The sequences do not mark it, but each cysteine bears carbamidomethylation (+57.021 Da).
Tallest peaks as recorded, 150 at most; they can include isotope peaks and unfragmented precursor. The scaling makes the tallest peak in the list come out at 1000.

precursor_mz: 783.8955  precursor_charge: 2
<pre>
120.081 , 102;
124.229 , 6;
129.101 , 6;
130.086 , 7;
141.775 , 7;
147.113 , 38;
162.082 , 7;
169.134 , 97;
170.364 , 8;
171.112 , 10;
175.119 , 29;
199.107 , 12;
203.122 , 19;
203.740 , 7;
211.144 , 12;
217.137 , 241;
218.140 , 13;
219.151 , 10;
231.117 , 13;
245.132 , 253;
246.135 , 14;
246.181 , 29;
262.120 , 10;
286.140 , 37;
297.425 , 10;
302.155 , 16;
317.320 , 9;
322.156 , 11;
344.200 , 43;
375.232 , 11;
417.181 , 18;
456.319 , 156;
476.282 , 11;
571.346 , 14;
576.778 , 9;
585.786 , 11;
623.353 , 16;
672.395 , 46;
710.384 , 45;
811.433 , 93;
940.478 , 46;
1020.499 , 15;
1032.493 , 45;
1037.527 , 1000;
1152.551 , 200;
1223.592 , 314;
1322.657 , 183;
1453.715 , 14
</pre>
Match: IMVADPETSFTSLR
Est. probability: 99%
Elemental formula: C68H111N17O23S; Calculated mass: 1565.7759 Da; Precursor error: +0.3 ppm; Intensity explained: 83%; Bond coverage: 12 of 13; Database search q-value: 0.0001; Measured neutral mass: 1565.776 Da
Fragment ions: {"120.08": "F immonium", "171.11": "int VA", "175.12": "y1+", "203.12": "int MV-CO", "217.14": "a2+", "218.14": "a2+ 13C", "231.12": "int MV", "245.13": "b2+", "246.14": "b2+ 13C", "286.14": "int VAD", "302.16": "int MVA", "344.20": "b3+", "375.23": "y3+", "417.18": "int MVAD", "476.28": "y4+", "576.78": "y10++", "623.35": "y5+", "710.38": "y6+", "811.43": "y7+", "940.48": "y8+", "1020.50": "y9-NH3+", "1037.53": "y9+", "1152.55": "y10+", "1223.59": "y11+", "1322.66": "y12+", "1453.72": "y13+"}

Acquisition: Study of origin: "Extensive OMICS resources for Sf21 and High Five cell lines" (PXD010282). Organisms in this study: Spodoptera frugiperda and Trichoplusia ni. Sample conditions: strain: High Five; material: cells; extract: tryptic peptides, high pH reversed-phase prefractionated; method: MaxQuant Andromeda peak list, HCD FTMS. Proteins were subjected to digestion with trypsin. Fragment peaks have been charge-reduced to 1+ wherever their charge could be determined.